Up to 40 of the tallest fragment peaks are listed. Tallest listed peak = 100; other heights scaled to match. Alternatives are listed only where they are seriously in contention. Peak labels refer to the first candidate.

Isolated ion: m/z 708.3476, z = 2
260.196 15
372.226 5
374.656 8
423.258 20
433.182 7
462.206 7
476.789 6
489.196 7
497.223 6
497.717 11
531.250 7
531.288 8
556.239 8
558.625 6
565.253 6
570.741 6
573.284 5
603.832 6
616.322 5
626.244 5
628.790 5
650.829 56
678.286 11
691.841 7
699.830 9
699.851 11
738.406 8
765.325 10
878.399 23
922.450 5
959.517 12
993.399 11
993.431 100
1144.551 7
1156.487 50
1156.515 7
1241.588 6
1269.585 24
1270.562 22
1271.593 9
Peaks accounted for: 260.196 -> y(2), 423.258 -> y(3), 497.223 -> b(8)++, 650.829 -> y(10)++, 678.286 -> b(5), 699.830 -> p-NH3++, 738.406 -> y(6), 765.325 -> b(6), 878.399 -> b(7), 993.431 -> b(8), 1144.551 -> y(9), 1156.487 -> b(9), 1241.588 -> a(10), 1269.585 -> b(10)
What it could be:
#1 DRYNESLDYLK (confidence 0.99)
Elemental formula: C62H94N16O22
Monoisotopic mass: 1414.6729 Da
Precursor error: +5.5 ppm
Share of listed intensity explained: 63%
Backbone bonds with an ion: 8 of 10
From protein: Uncharacterized protein (NEF87_003044, A0ABY6HW21)
Location: 187-197
Protein's organism: Candidatus Lokiarchaeum
Neutral mass: 1414.681 Da

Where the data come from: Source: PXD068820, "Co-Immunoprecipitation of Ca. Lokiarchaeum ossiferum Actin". Sample from Candidatus Lokiarchaeum ossiferum. Sample conditions: material: formaldehyde-crosslinked cell lysate; treatment: IgG beads (control); extract: immunoprecipitation, on-bead digest. Digestion enzyme: trypsin. Spectra were acquired on timsTOF HT.